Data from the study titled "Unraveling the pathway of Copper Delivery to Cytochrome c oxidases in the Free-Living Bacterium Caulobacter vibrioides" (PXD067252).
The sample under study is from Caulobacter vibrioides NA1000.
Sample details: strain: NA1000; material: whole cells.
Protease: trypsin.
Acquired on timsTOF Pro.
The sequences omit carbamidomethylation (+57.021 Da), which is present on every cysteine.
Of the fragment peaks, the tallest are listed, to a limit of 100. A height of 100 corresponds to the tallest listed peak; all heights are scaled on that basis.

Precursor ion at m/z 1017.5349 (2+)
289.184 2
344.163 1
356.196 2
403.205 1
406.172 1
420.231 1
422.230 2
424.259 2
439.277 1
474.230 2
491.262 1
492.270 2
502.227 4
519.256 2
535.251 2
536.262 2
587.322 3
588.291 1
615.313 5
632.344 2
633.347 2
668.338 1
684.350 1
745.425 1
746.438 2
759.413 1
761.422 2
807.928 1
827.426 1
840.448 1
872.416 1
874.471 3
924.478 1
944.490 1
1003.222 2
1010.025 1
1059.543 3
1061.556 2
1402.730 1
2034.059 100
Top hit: GLNAYILETPDKAIDMAAK [99%]
PTMs: none
Chemical formula: C90H148N22O29S
Theoretical neutral mass: 2033.0503 Da
Error: +2.4 ppm
Protein match: Glutamyl-tRNA(Gln) amidotransferase subunit A (gatA, B8GZJ5)
Position in protein: 38-56
Matched peaks: 289.184 [y3 +AAK], 420.231 [y4 +M], 535.251 [y5 +D], 1059.543 [y10], 1402.730 [y13 +LET], 356.196 [b4], 519.256 [b5 +Y], 632.344 [b6 +I], 745.425 [b7 +L], 874.471 [b8 +E], 807.928 [b15++], 944.490 [b18++ +MAA], 403.205 [y4-NH3], 502.227 [b5-NH3], 615.313 [b6-NH3], 491.262 [a5], 2034.059 [prec]